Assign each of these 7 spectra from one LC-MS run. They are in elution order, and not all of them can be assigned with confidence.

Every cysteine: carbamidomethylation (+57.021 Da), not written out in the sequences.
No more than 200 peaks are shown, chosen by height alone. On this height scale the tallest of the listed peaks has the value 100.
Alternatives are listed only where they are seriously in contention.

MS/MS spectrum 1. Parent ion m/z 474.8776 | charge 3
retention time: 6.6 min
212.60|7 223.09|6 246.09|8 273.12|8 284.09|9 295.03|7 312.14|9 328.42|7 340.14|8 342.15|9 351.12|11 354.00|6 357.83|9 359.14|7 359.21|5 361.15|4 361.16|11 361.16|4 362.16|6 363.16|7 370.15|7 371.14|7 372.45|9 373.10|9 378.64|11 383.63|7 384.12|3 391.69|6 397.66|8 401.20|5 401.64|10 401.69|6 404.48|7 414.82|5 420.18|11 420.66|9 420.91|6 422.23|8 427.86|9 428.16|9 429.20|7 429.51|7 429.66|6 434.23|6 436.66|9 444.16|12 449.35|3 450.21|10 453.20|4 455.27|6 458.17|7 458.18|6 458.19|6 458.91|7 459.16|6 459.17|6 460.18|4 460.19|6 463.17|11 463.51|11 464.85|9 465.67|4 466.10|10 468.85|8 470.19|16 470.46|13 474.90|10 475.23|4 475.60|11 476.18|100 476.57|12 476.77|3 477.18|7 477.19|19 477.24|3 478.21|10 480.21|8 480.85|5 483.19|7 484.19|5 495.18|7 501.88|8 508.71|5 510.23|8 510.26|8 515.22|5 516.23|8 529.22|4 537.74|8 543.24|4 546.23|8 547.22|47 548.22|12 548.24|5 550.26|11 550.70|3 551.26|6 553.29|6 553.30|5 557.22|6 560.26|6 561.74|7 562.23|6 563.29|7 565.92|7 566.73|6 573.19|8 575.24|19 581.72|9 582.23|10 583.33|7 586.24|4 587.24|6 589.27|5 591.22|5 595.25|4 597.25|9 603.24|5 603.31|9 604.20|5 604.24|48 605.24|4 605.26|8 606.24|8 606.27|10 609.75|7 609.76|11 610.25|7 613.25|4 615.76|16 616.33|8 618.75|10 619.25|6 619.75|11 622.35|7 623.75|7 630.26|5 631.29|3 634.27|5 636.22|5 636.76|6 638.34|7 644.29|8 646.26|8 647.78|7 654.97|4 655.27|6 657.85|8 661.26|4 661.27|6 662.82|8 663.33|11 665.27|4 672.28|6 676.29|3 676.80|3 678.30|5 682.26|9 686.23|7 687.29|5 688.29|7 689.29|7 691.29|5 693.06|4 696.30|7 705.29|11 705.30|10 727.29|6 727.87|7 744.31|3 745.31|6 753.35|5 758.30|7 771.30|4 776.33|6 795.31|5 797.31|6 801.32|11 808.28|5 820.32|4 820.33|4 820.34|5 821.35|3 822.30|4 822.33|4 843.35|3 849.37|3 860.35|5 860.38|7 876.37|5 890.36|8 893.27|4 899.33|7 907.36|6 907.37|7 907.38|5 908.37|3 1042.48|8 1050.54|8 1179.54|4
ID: WSK(gg)SDTGADGER
Match probability: 85%
Lower-ranked matches: -
Fragment matches: 361.16 y3 +GER, 547.22 y5 +AD, 604.24 y6 +G, 705.29 y7 +T, 820.34 y8 +D, 907.37 y9 +S, 575.24 y10^2 +K(gg), 384.12 y10^3, 618.75 y11^2 +S, 516.23 b3 +WSK(gg), 603.31 b4 +S, 876.37 b7 +DTG, 560.26 b10^2 +ADG, 529.22 y5-H2O, 615.76 b11-H2O^2, 246.09 a2, 548.22 y5 M+1, 605.24 y6 M+1, 821.35 y8 M+1

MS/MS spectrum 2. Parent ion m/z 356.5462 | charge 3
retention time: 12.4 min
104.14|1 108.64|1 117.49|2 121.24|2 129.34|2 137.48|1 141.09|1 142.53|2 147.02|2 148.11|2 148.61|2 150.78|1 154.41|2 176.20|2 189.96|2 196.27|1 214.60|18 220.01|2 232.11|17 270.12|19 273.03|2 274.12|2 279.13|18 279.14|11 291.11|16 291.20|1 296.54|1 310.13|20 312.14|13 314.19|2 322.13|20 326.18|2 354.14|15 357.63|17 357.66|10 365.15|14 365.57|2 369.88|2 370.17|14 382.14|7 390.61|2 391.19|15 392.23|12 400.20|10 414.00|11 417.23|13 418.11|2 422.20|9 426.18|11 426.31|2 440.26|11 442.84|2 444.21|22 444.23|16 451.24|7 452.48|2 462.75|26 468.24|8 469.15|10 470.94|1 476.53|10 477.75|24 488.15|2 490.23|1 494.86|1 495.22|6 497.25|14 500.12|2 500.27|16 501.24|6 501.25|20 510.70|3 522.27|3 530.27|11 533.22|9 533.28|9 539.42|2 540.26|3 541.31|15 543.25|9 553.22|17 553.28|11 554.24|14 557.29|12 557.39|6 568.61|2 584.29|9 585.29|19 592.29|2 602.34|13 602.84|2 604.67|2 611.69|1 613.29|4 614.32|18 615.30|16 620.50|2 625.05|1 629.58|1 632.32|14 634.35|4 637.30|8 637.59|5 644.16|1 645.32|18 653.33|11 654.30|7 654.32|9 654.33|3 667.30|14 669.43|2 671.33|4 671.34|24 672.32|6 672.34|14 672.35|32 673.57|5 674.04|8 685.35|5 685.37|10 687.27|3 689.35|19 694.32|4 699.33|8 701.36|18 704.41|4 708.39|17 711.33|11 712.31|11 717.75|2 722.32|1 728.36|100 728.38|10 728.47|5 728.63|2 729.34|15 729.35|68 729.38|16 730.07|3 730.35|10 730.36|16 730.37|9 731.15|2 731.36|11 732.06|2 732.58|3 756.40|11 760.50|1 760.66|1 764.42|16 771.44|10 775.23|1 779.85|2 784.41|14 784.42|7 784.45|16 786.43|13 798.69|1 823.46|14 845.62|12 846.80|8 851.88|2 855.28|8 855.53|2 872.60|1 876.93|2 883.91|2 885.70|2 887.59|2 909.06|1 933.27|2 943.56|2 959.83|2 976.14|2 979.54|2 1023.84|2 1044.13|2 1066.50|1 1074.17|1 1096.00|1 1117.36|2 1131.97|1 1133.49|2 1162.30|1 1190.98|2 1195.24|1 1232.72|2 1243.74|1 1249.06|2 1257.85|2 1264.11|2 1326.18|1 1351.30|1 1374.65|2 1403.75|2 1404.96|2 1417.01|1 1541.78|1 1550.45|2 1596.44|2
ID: unidentified

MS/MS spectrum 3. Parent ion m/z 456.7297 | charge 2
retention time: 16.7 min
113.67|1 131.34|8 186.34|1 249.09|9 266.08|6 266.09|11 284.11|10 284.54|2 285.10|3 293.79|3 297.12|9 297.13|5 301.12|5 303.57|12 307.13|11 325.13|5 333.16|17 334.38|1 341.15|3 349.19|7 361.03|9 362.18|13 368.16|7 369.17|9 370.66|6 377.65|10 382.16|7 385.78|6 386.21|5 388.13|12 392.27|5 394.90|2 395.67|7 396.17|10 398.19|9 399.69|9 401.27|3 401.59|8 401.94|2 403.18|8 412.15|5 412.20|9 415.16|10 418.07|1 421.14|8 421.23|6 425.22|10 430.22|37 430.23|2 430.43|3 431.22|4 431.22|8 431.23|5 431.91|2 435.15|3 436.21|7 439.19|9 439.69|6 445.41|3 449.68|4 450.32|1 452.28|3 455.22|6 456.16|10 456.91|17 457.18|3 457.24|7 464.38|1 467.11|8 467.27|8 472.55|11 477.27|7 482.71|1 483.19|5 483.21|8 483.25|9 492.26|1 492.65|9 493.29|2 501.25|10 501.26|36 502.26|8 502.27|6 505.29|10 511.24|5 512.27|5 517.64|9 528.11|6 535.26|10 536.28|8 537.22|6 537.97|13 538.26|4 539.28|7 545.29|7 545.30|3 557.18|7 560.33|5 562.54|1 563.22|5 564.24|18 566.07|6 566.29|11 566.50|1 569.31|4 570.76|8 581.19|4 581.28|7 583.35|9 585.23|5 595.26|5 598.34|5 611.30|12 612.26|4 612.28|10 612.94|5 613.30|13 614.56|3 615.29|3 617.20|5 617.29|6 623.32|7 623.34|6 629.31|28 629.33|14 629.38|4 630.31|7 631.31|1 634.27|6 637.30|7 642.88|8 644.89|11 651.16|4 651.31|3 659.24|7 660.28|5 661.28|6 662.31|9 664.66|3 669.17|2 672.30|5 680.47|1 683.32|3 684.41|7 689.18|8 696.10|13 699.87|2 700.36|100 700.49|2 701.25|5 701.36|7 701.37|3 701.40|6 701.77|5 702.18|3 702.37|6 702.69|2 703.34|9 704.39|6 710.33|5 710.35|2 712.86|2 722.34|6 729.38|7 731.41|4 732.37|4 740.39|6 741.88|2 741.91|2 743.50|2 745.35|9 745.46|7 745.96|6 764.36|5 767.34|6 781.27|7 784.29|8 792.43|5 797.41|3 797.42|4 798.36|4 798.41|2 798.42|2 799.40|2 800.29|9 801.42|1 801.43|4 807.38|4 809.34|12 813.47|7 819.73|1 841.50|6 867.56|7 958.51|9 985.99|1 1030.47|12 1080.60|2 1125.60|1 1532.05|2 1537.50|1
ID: DPAQAPWK
Match probability: 95%
Lower-ranked matches: -
Fragment matches: 333.16 y2 +WK, 430.22 y3 +P, 501.26 y4 +A, 629.31 y5 +Q, 700.36 y6 +A, 797.42 y7 +P, 284.11 b3 +DPA, 412.20 b4 +Q, 483.25 b5 +A, 611.30 y5-H2O, 683.32 y6-NH3, 266.09 b3-H2O, 563.22 b6-NH3, 502.26 y4 M+1

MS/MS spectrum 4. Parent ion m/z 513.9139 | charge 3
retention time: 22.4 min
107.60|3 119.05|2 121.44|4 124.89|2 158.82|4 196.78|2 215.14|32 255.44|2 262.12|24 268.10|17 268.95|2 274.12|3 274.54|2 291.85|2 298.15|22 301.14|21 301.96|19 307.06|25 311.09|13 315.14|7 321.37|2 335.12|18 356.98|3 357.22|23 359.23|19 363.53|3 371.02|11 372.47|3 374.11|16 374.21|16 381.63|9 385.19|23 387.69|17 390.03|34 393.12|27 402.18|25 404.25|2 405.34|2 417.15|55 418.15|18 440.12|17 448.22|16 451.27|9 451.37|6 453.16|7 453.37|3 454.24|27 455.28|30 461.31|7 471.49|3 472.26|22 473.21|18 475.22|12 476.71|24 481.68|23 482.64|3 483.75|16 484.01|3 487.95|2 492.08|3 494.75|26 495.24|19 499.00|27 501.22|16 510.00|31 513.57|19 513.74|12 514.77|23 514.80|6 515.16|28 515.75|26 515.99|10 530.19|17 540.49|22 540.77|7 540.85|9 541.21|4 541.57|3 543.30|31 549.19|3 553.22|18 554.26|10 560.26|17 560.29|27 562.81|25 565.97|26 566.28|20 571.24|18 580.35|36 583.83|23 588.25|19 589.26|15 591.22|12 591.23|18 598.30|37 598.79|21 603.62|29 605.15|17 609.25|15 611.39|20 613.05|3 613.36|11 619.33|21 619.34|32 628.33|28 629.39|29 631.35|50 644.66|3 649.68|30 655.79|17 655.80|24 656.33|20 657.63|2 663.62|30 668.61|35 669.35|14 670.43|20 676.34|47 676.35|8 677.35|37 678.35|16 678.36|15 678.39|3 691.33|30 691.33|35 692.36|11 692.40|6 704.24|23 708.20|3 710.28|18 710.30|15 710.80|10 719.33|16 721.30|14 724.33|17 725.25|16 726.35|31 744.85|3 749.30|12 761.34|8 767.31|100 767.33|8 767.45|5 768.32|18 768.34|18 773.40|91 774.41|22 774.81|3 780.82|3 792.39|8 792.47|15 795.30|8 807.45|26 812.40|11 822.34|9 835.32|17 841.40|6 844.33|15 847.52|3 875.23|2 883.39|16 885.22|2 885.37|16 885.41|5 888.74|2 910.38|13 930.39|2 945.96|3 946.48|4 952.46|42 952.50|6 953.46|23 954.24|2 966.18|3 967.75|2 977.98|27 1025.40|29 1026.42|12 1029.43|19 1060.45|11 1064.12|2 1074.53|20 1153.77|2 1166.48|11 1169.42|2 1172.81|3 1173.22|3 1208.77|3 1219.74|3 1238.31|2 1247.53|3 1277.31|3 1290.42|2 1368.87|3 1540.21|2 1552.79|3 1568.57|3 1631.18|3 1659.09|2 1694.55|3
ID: no confident match

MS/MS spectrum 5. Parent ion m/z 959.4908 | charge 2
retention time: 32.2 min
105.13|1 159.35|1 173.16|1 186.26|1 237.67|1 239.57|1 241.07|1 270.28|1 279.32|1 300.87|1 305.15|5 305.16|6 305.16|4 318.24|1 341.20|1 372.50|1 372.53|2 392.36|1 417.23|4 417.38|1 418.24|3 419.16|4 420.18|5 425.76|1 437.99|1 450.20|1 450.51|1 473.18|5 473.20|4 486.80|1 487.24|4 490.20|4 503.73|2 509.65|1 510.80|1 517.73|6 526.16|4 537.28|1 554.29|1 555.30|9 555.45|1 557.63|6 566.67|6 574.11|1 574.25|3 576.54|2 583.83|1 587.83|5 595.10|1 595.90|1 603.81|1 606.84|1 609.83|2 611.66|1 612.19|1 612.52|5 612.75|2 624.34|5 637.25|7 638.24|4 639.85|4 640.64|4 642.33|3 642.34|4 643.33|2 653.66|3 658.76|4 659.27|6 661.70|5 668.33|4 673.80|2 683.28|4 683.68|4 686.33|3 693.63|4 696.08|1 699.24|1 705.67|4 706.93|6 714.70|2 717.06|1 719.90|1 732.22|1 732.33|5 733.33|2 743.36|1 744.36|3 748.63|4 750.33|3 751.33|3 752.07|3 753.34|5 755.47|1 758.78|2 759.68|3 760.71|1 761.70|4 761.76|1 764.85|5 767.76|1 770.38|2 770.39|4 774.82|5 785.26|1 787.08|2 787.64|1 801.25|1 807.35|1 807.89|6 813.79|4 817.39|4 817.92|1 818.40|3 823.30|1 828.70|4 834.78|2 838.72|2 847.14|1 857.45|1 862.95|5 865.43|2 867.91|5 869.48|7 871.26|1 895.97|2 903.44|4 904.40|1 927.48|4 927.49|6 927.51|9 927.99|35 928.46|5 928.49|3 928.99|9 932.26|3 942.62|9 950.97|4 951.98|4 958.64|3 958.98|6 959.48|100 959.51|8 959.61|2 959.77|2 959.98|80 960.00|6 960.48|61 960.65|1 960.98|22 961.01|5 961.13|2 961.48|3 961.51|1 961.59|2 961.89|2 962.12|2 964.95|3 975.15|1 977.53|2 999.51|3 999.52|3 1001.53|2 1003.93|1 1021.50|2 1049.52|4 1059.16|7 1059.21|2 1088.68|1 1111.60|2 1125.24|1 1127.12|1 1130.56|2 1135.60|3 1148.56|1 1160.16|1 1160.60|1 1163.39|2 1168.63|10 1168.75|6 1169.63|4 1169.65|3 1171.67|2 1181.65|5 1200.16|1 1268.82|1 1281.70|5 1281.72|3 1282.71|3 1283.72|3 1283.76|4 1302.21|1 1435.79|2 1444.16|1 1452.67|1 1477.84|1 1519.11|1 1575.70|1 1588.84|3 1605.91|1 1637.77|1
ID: LAM(ox)SAM(ox)LGLEVQSHITGK
Match probability: 99%
Lower-ranked matches: -
Fragment matches: 305.16 y3 +TGK, 418.24 y4 +I, 555.30 y5 +H, 642.34 y6 +S, 770.39 y7 +Q, 869.48 y8 +V, 1111.60 y10 +LE, 1168.63 y11 +G, 1281.70 y12 +L, 419.16 b4, 490.20 b5 +A, 637.25 b6 +M(ox), 750.33 b7 +L, 807.35 b8 +G, 1049.52 b10 +LE, 1148.56 b11 +V, 624.34 y6-H2O, 753.34 y7-NH3, 732.33 b7-H2O, 1130.56 b11-H2O, 1021.50 a10, 638.24 b6 M+1, 643.33 y6 M+1

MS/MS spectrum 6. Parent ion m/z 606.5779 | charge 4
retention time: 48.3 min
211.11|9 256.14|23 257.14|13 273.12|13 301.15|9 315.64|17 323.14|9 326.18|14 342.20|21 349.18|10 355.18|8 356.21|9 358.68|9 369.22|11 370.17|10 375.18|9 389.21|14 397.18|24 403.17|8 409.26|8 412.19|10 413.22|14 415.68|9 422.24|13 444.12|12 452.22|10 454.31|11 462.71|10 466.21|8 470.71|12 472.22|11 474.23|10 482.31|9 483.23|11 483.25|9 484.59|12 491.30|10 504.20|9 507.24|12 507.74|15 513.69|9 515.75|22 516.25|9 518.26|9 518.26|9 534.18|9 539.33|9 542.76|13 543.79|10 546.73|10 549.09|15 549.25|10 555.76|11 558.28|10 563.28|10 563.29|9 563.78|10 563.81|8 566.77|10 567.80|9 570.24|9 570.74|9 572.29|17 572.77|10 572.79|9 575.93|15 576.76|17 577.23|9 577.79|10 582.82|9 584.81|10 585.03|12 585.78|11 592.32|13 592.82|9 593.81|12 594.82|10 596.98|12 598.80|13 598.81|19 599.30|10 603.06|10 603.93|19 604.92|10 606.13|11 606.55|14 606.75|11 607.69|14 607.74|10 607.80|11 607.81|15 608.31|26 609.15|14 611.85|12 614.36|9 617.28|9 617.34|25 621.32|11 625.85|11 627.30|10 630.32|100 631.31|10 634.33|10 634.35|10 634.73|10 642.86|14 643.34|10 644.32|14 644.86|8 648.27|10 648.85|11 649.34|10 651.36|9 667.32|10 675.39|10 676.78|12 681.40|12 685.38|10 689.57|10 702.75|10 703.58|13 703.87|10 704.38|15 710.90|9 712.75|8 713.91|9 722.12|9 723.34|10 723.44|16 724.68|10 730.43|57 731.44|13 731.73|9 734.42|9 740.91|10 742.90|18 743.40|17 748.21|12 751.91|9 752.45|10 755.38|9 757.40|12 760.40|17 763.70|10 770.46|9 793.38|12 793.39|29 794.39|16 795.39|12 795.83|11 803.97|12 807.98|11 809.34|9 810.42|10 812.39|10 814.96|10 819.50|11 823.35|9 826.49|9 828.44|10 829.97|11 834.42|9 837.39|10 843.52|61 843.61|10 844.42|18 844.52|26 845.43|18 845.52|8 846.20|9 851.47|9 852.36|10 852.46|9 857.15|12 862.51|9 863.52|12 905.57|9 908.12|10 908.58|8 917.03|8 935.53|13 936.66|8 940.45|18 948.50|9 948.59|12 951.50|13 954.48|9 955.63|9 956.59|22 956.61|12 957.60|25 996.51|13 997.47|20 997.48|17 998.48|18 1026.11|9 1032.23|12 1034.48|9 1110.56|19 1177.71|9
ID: none found

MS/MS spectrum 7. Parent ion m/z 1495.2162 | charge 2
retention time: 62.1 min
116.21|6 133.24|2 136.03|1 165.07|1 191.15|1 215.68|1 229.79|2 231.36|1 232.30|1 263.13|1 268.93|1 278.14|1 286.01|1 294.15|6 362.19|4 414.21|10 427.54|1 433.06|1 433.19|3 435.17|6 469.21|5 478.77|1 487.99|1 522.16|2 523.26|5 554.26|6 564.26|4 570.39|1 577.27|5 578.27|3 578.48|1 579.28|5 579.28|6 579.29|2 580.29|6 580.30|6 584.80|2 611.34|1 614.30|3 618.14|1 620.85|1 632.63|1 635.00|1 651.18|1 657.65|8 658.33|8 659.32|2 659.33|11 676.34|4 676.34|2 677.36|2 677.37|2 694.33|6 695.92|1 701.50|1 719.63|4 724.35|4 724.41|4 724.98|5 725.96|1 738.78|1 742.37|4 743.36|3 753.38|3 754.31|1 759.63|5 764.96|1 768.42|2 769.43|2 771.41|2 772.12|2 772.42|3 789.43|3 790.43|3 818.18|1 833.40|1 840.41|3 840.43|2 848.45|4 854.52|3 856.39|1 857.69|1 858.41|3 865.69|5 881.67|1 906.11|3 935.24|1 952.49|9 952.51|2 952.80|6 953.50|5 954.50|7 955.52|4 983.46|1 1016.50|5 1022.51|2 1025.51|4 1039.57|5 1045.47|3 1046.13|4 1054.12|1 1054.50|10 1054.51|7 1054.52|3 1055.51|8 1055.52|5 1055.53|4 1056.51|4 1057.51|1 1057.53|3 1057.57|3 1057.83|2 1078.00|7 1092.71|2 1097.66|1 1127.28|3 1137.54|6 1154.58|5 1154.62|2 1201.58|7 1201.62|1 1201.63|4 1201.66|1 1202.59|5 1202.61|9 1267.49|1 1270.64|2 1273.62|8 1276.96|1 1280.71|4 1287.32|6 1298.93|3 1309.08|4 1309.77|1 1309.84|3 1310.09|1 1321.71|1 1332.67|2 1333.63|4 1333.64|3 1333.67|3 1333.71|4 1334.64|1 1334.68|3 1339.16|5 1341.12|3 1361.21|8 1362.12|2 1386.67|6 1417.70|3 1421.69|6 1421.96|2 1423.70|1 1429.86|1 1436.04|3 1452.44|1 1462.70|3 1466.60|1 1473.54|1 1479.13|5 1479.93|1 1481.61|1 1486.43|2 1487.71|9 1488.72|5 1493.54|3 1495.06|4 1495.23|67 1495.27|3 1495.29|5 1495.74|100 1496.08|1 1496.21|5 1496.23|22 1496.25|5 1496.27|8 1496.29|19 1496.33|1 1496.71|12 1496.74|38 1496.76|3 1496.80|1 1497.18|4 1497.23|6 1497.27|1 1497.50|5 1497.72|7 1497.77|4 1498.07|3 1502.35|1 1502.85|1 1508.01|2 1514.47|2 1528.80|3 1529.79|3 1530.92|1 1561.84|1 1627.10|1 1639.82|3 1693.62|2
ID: unassigned

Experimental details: Origin (species): Euglena gracilis. Conditions of this sample: strain: NIES-48; material: cells; treatment: anaerobic (sealed, dark, no shaking, 2 days); medium: nitrogen-free modified Cramer-Myers medium pH 3.5; extract: K-epsilon-GG ubiquitin remnant peptide enrichment; method: timsTOF HT, 60 min gradient, DDA. Proteins were digested with trypsin. Fragment m/z values are accurate only to about 0.5.